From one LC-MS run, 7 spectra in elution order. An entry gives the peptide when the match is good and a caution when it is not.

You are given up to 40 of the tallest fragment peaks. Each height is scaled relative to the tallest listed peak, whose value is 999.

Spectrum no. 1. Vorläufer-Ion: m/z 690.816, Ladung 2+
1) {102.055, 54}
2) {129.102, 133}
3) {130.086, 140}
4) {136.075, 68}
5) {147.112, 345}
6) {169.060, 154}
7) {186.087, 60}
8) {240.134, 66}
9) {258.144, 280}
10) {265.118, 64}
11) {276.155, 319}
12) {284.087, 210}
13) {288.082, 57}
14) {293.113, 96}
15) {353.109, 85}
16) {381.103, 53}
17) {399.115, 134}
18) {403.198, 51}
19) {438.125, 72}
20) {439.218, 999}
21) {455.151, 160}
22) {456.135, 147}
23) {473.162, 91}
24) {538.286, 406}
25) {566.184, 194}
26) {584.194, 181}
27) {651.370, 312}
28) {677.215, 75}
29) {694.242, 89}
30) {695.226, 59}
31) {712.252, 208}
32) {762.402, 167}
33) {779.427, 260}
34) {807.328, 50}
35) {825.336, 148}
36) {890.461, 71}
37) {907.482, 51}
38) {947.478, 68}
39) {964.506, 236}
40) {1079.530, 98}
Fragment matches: 439.218 is y3 | 538.286 is y4 | 147.112 is y1 | 276.155 is y2 | 651.370 is y5 | 258.144 is y2-H2O | 779.427 is y6 | 964.506 is y8 | 284.087 is b3-H2O | 712.252 is b7-H2O | 584.194 is b6-H2O | 762.402 is y6-NH3 | 169.060 is b2-H2O | 825.336 is b8-H2O | 456.135 is b5-H2O | 130.086 is y1-NH3 | 399.115 is b4-H2O | 129.102 is y1-H2O | 1079.530 is y9 | 293.113 is int YE | 890.461 is y7-NH3 | 136.075 is Y immonium | 947.478 is y8-NH3 | 265.118 is int YE-CO | 186.087 is int GQ | 288.082 is int GDN(deam) | 102.055 is a1 | 907.482 is y7
Candidate: EGDN(deam)GQQLVYEK (very strong)
Explained intensity: 84%; Order taken from the database: E1-D3

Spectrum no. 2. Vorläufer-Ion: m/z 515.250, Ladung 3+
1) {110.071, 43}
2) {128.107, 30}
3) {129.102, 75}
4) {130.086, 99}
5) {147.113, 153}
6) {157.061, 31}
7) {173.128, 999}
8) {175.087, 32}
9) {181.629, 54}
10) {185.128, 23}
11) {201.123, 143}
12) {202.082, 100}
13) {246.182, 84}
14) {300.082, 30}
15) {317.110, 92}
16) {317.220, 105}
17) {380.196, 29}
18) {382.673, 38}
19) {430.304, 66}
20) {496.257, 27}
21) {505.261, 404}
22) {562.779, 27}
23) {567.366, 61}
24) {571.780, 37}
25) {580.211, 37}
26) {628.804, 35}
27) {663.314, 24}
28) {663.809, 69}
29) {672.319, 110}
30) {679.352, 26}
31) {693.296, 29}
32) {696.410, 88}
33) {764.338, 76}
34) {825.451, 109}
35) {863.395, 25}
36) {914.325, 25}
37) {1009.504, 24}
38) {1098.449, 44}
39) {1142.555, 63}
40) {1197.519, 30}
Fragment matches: 173.128 is a2 | 505.261 is y8-H2O++ | 147.113 is y1 | 201.123 is b2 | 672.319 is y11++ | 825.451 is y7 | 317.220 is y3 | 202.082 is int SN | 130.086 is y1-NH3 | 317.110 is int SND | 696.410 is y6 | 246.182 is y2 | 129.102 is y1-H2O | 663.809 is y11-NH3++ | 430.304 is y4 | 1142.555 is y9 | 567.366 is y5 | 110.071 is H immonium | 571.780 is y9++ | 628.804 is y10++ | 380.196 is int EHL | 562.779 is y9-H2O++ | 663.314 is y11-H2O++ | 1009.504 is y8-H2O | 185.128 is int LA
Candidate: SLSNDW(ox)EEHLAVK (moderate)

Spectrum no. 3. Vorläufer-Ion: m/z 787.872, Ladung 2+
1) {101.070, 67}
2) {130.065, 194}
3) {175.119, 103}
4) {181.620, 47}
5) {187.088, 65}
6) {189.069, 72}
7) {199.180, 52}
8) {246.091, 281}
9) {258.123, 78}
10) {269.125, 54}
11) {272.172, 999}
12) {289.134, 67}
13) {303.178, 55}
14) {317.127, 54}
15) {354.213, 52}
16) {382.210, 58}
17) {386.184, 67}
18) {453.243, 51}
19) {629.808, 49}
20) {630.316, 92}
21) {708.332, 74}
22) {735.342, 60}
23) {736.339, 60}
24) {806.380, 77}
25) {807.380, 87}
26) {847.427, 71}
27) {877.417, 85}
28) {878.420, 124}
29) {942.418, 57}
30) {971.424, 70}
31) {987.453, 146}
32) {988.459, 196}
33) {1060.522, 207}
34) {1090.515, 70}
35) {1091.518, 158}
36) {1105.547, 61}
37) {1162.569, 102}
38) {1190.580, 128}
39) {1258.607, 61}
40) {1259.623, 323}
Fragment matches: 272.172 is y2 | 246.091 is b3 | 175.119 is y1 | 877.417 is y8 | 806.380 is y7 | 189.069 is b2 | 101.070 is Q immonium | 289.134 is a4 | 1258.607 is y13 | 735.342 is y6 | 382.210 is int PGGGL | 317.127 is b4 | 269.125 is int PGGG | 453.243 is int PGGGLA | 629.808 is y13++
Candidate: GMGAPGGGLAAGYQDPR (very strong)
Explained intensity: 45%; Order taken from the database: G1-M2, P5-L9, G12-D15

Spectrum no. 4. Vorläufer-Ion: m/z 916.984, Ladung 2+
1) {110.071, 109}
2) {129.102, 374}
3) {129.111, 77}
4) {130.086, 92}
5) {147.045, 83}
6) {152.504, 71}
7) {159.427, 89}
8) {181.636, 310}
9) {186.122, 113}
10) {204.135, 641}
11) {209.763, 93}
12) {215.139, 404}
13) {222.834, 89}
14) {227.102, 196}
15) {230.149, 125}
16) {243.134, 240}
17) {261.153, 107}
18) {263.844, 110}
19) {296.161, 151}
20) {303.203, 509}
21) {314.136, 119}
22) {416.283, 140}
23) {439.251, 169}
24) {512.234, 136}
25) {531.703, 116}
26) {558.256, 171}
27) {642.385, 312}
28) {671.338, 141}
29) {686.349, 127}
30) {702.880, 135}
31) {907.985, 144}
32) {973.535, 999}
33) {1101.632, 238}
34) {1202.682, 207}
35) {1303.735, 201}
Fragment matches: 973.535 is y9 | 204.135 is y2 | 303.203 is y3 | 215.139 is a2 | 129.102 is y1-H2O | 642.385 is y6 | 243.134 is b2 | 1101.632 is y10 | 1202.682 is y11 | 1303.735 is y12 | 227.102 is int PE | 558.256 is int PFSPE | 296.161 is b3-H2O | 907.985 is p-H2O++ | 671.338 is int PFSPEI | 416.283 is y4 | 512.234 is b5-H2O | 230.149 is int TK | 314.136 is int SPE | 186.122 is y2-H2O | 130.086 is y1-NH3
Candidate: ELADTTTKPFSPEIVGK (very strong)
Explained intensity: 77%; Order taken from the database: E1-L2, A3-T5, P9-S11, P12-E13, G16-K17

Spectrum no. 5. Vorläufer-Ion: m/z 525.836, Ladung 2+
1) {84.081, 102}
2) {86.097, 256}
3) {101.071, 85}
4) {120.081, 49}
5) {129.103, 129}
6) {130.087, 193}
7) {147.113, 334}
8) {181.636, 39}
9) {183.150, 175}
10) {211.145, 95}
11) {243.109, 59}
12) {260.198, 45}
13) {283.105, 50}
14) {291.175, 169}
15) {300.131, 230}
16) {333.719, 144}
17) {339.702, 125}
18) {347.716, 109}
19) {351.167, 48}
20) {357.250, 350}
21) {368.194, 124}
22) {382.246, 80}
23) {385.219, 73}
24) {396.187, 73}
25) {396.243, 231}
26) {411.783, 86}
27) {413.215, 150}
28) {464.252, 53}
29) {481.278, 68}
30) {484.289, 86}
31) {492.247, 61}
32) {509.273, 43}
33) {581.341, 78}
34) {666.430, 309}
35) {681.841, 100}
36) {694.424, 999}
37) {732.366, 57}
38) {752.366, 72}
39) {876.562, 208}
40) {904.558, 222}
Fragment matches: 694.424 is b6 | 357.250 is y3 | 147.113 is y1 | 666.430 is a6 | 86.097 is L/I immonium | 396.243 is b7++ | 904.558 is b8 | 876.562 is a8 | 130.087 is y1-NH3 | 183.150 is int PI-CO | 291.175 is b5++ | 129.103 is y1-H2O | 368.194 is b3-NH3 | 347.716 is b6++ | 84.081 is K-NH3 immonium | 211.145 is int PI | 411.783 is y7++ | 484.289 is b4 | 581.341 is b5 | 385.219 is b3 | 260.198 is y2
Candidate: LDRVPIPIK (very strong)
Explained intensity: 73%; Order taken from the database: L1-D2

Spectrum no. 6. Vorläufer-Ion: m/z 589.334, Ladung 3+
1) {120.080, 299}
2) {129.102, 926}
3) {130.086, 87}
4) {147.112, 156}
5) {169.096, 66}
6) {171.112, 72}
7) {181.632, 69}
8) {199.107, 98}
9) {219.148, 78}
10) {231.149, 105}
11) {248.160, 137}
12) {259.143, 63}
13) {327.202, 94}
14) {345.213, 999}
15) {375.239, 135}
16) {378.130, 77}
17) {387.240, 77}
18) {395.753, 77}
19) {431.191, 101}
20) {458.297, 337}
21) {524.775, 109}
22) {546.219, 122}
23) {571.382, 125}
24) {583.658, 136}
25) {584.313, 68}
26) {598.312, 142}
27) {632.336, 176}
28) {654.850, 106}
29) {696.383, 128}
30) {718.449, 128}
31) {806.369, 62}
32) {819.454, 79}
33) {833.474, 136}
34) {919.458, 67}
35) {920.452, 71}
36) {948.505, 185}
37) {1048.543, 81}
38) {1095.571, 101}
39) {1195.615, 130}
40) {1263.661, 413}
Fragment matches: 345.213 is y3 | 129.102 is y1-H2O | 1263.661 is y11 | 458.297 is y4 | 120.080 is F immonium | 948.505 is y8 | 632.336 is y11++ | 147.112 is y1 | 598.312 is b10++ | 248.160 is y2 | 833.474 is y7 | 583.658 is p-NH3+++ | 375.239 is b3 | 1195.615 is b10 | 718.449 is y6 | 696.383 is y12++ | 571.382 is y5 | 546.219 is int PAFDD | 524.775 is b9++ | 654.850 is b11++ | 431.191 is int PAFD | 1095.571 is y9 | 199.107 is int PT | 327.202 is y3-H2O | 130.086 is y1-NH3 | 1048.543 is b9 | 819.454 is y14++ | 378.130 is int FDD | 171.112 is int PT-CO | 169.096 is int PA | 259.143 is b2-NH3
Candidate: KFVKPAFDDFILPTK (very strong)
Explained intensity: 90%; Order taken from the database: F2-V3, P5-A6

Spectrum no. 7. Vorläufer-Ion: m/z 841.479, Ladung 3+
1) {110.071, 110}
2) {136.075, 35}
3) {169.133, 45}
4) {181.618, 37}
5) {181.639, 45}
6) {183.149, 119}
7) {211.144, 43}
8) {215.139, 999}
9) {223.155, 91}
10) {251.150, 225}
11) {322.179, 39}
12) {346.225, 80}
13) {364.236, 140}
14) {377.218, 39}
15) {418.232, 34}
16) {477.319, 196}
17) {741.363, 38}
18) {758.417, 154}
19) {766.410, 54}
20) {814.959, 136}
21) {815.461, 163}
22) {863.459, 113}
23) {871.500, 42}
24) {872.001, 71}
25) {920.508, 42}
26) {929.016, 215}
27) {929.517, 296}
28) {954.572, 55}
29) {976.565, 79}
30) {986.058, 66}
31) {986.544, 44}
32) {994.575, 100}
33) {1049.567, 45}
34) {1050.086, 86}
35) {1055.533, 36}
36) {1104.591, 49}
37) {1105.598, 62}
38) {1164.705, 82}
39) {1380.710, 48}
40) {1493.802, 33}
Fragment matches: 215.139 is y2 | 929.517 is b16++ isotope | 251.150 is b2 | 929.016 is b16++ | 477.319 is b4 | 815.461 is b14++ isotope | 758.417 is b13++ | 364.236 is b3 | 814.959 is b14++ | 183.149 is int LP-CO | 110.071 is H immonium | 994.575 is b8 | 223.155 is a2 | 346.225 is b3-H2O | 976.565 is b8-H2O | 872.001 is b15++ isotope | 211.144 is int LP | 871.500 is b15++ | 920.508 is b16-NH3++ | 136.075 is Y immonium
Candidate: HLILPEKYPPPTELLDLQPLPV (strong)
Explained intensity: 76%; Order taken from the database: H1-L2, P5-Y8, P9-E13, L17-L20, P21-V22

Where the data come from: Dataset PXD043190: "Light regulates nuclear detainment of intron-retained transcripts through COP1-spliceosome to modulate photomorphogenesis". Sample from Arabidopsis thaliana. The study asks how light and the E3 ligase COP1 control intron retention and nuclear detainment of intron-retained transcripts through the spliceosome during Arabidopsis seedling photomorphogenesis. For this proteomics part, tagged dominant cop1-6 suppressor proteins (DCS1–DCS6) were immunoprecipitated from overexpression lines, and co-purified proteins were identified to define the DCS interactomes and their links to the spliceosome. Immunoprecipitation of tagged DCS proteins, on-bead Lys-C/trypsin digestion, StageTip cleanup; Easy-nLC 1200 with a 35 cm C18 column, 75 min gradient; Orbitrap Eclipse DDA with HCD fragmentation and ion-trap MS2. Recorded for this sample: genotype: DCS3 overexpression (HA tag); treatment: immunoprecipitation bait DCS3 (HA tag). The protease used was trypsin. The experiment used HCD for fragmentation.